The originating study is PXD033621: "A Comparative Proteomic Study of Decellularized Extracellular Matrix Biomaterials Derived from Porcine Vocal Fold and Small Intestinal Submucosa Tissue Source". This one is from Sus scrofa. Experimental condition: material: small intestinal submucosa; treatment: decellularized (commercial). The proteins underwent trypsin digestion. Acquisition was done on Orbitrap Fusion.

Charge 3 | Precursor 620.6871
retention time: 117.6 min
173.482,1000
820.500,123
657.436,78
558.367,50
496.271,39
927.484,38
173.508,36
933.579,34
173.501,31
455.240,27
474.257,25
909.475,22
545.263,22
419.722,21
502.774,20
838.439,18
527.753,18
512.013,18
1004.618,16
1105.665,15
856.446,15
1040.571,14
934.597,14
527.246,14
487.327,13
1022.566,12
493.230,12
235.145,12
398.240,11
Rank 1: VSEQTPLTALYVANLIK
Confidence: confident, 99%
Modifications: none
Calculated monoisotopic mass: 1859.0404 Da
Mass error: -0.5 ppm
Measured neutral mass: 1859.039 Da
Fragment annotation:
- internal VANL, 398.240
- y4, 487.327
- b5-H2O, 527.246
- b5, 545.263
- y5, 558.367
- y6, 657.436
- y7, 820.500
- b8-H2O, 838.439
- b8, 856.446
- b9-H2O, 909.475
- b9, 927.484
- y8, 933.579
- y9, 1004.618
- b10-H2O, 1022.566
- b10, 1040.571
- y10, 1105.665